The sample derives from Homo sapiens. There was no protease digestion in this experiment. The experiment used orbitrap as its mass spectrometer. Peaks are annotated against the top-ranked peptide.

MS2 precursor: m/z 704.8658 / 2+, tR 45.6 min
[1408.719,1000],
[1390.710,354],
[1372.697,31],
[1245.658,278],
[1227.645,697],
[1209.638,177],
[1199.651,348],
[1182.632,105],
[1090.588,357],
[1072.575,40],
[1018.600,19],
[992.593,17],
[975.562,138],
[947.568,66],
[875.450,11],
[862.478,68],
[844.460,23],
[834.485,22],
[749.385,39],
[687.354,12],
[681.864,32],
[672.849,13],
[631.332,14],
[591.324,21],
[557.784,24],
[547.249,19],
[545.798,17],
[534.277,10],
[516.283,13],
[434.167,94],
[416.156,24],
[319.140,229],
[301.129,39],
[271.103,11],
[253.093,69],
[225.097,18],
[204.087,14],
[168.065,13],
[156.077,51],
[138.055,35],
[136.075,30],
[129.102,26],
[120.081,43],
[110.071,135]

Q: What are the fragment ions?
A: 110.07 -> imm H; 120.08 -> imm F; 136.08 -> imm Y; 225.10 -> int DH-CO; 253.09 -> int DH; 301.13 -> y2-H2O; 319.14 -> y2; 416.16 -> y3-H2O; 434.17 -> y3; 516.28 -> y8++; 545.80 -> b9++; 547.25 -> y4; 631.33 -> y10++; 834.49 -> a7; 844.46 -> b7-H2O; 862.48 -> b7; 947.57 -> a8; 975.56 -> b8; 1072.58 -> b9-H2O; 1090.59 -> b9; 1199.65 -> a10; 1209.64 -> b10-H2O; 1227.65 -> b10; 1408.72 -> precursor

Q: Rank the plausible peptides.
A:
1. FTERSKLIDHY (99%)

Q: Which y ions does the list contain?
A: y2, y3, y4, y8 and y10.